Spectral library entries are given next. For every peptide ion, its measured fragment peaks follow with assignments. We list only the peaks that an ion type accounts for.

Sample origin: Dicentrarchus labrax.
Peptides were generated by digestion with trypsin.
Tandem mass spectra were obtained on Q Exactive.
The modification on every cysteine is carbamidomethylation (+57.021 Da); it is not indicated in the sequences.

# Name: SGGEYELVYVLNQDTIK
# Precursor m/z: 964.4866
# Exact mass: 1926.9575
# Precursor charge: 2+
[136.076, 44] [imm. Y]
[147.113, 11] [y1+]
[185.165, 16] [int LV-CO]
[187.072, 17] [int GE]
[202.082, 11] [b3+]
[213.160, 31] [int LV]
[243.134, 7] [int EL]
[244.093, 18] [int QD]
[263.139, 10] [int VY]
[293.113, 36] [int EY]
[303.130, 8] [a4+]
[313.114, 14] [b4-H2O+]
[331.125, 29] [b4+]
[350.135, 10] [int GEY]
[361.244, 12] [y3+]
[406.198, 14] [int YEL]
[466.192, 9] [a5+]
[471.221, 6] [int LNQD]
[476.178, 10] [b5-H2O+]
[476.272, 17] [y4+]
[490.263, 12] [int YVLN]
[494.188, 14] [b5+]
[604.330, 9] [y5+]
[605.220, 16] [b6-H2O+]
[623.231, 10] [b6+]
[718.304, 18] [b7-H2O+]
[718.373, 37] [y6+]
[736.314, 18] [b7+]
[817.374, 8] [b8-H2O+]
[831.457, 51] [y7+]
[835.384, 11] [b8+]
[930.526, 41] [y8+]
[1093.589, 100] [y9+]
[1192.658, 42] [y10+]
[1305.747, 32] [y11+]
[1434.787, 11] [y12+]
[1435.785, 12] [y12+ isotope]
[1597.851, 7] [y13+]
Confidence: 99%

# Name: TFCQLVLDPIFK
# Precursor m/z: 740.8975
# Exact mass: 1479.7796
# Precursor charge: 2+
[120.081, 26] [imm. F]
[129.102, 9] [y1-H2O+]
[130.086, 5] [y1-NH3+]
[133.043, 40] [imm. C(cam)]
[147.113, 11] [y1+]
[183.149, 10] [int PI-CO]
[211.144, 12] [int PI]
[213.160, 4] [int LV]
[221.128, 56] [a2+]
[242.150, 5] [int QL]
[249.123, 17] [b2+]
[276.170, 6] [y2-H2O+]
[289.096, 33] [int CQ]
[294.181, 32] [y2+]
[326.170, 7] [int LDP]
[328.187, 4] [int VLD]
[341.218, 4] [int QLV]
[358.212, 5] [int PIF]
[402.181, 17] [int CQL]
[409.153, 10] [b3+]
[425.237, 4] [int VLDP]
[436.164, 3] [int FCQ]
[501.248, 5] [int CQLV]
[504.318, 100] [y4+]
[537.212, 4] [b4+]
[608.327, 3] [y10-NH3++]
[619.345, 14] [y5+]
[650.295, 8] [b5+]
[731.347, 3] [b6-H2O+]
[732.427, 31] [y6+]
[831.496, 38] [y7+]
[944.580, 23] [y8+]
[1055.611, 6] [y9-NH3+]
[1072.642, 9] [y9+]
[1232.676, 9] [y10+]
Confidence: 99%

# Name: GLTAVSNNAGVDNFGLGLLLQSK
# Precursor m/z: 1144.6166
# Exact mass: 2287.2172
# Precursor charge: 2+
[171.113, 25] [b2+]
[173.092, 16] [int TA]
[197.129, 11] [int LT-H2O]
[202.082, 7] [int SN]
[215.139, 7] [int LT]
[216.134, 7] [y2-H2O+]
[228.134, 12] [int AGV]
[234.145, 52] [y2+]
[242.149, 14] [int LQ]
[254.150, 84] [b3-H2O+]
[272.160, 55] [b3+]
[284.197, 16] [int LGL]
[311.171, 20] [int LQS-H2O]
[315.203, 10] [a4+]
[325.187, 97] [b4-H2O+]
[329.181, 20] [int LQS]
[341.218, 7] [int GLGL]
[343.197, 58] [b4+]
[344.192, 37] [y3-H2O+]
[345.177, 40] [y3-NH3+]
[362.203, 49] [y3+]
[387.162, 8] [int SNNA]
[414.270, 27] [a5+]
[424.254, 17] [b5-H2O+]
[442.266, 36] [b5+]
[475.287, 89] [y4+]
[511.288, 9] [b6-H2O+]
[588.371, 72] [y5+]
[701.454, 18] [y6+]
[740.358, 17] [b8-NH3+]
[758.476, 100] [y7+]
[810.410, 7] [b9-H2O+]
[811.395, 15] [b9-NH3+]
[828.420, 15] [b9+]
[871.560, 24] [y8+]
[928.581, 84] [y9+]
[1075.650, 34] [y10+]
[1189.693, 44] [y11+]
[1287.696, 8] [y12-NH3+]
[1304.721, 85] [y12+]
[1403.789, 17] [y13+]
[1443.784, 16] [y14-NH3+]
[1460.809, 99] [y14+]
[1531.849, 47] [y15+]
[1628.867, 7] [y16-NH3+]
[1645.889, 19] [y16+]
[1646.891, 25] [y16+ isotope]
[1759.933, 24] [y17+]
[1829.941, 16] [y18-NH3+]
[1846.963, 55] [y18+]
[1946.033, 9] [y19+]
Confidence: 99%

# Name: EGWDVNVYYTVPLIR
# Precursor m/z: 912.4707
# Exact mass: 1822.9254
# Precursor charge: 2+
[136.076, 6] [imm. Y]
[159.092, 41] [imm. W]
[175.119, 12] [y1+]
[244.107, 6] [int GW]
[288.202, 7] [y2+]
[302.113, 12] [int WD]
[324.227, 5] [int PLI]
[355.140, 18] [b3-H2O+]
[470.167, 27] [b4-H2O+]
[481.313, 17] [y4-NH3+]
[488.177, 9] [b4+]
[498.339, 43] [y4+]
[569.234, 8] [b5-H2O+]
[597.409, 7] [y5+]
[698.456, 18] [y6+]
[701.291, 7] [b6+]
[782.346, 7] [b7-H2O+]
[861.522, 34] [y7+]
[1024.582, 100] [y8+]
[1123.652, 22] [y9+]
[1237.693, 69] [y10+]
[1336.767, 9] [y11+]
[1451.797, 12] [y12+]
Confidence: 99%